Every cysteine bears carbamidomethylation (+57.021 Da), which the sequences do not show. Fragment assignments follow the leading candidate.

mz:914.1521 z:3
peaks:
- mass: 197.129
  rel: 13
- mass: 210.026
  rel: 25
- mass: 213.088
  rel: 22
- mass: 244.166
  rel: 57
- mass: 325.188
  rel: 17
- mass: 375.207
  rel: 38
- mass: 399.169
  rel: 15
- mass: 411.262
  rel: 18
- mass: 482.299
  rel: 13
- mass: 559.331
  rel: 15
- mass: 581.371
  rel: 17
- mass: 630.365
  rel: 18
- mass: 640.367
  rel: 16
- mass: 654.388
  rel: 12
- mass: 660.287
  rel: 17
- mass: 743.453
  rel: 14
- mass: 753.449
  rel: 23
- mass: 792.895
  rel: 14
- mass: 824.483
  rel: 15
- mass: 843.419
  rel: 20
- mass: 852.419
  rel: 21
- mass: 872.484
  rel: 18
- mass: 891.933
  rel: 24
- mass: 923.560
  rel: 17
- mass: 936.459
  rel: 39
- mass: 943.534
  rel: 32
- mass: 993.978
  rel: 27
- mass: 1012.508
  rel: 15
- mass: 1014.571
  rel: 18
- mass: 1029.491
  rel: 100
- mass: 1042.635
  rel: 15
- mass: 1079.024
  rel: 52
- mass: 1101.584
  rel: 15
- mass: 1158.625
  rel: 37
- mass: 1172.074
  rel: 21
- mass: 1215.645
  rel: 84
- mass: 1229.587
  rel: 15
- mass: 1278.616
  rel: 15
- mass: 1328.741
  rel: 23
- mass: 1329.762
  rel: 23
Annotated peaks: 197.129 is b2-H2O; 244.166 is y2; 325.188 is b3-H2O; 375.207 is y3; 411.262 is int. PTLV; 482.299 is int. PTLVA; 559.331 is y5; 581.371 is int. PTLVAV; 630.365 is y6; 654.388 is b6; 743.453 is y7; 753.449 is b7; 824.483 is b8; 872.484 is y8; 923.560 is b9; 943.534 is y9; 1014.571 is y10; 1158.625 is y12; 1215.645 is y13; 1328.741 is y14
Peptide call: ITQPTLVAVGTTDDIGGSAAELAALMPK
P(correct): 0.99
Measured neutral mass: 2739.434 Da

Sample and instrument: Peptides were produced with trypsin as the protease. The experiment used Q Exactive as its mass spectrometer.